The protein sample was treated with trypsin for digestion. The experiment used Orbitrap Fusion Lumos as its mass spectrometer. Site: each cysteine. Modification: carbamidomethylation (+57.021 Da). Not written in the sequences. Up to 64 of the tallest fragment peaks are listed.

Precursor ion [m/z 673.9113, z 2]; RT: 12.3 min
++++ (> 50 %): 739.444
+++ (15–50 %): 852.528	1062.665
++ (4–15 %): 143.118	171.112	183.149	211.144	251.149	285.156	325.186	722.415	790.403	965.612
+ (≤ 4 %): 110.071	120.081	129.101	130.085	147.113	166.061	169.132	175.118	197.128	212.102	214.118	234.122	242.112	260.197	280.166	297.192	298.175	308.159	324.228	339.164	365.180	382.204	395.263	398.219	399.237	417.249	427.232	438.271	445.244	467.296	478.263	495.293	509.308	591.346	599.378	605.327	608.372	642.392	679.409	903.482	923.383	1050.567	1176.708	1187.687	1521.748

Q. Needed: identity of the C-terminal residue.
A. R (arginine).

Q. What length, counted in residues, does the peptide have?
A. Residues: 13.

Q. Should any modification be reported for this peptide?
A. No, none.

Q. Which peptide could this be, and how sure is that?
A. {"AVNPIIPPTGLVR": "99%"}

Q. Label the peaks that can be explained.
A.
y1 +R 175.118
y6 642.392
y7 +P 739.444
y8 +I 852.528
y9 +I 965.612
y10 +P 1062.665
y11 +N 1176.708
b2 +AV 171.112
b3 +N 285.156
b4 +P 382.204
b5 +I 495.293
b6 +I 608.372
y7-NH3 722.415
b4-NH3 365.180
b5-NH3 478.263
b6-NH3 591.346
a2 143.118
a5 467.296
internal PI-CO 183.149
internal PI 211.144
internal NP 212.102
internal VN 214.118
internal PII 324.228
internal NPI 325.186
internal NPII 438.271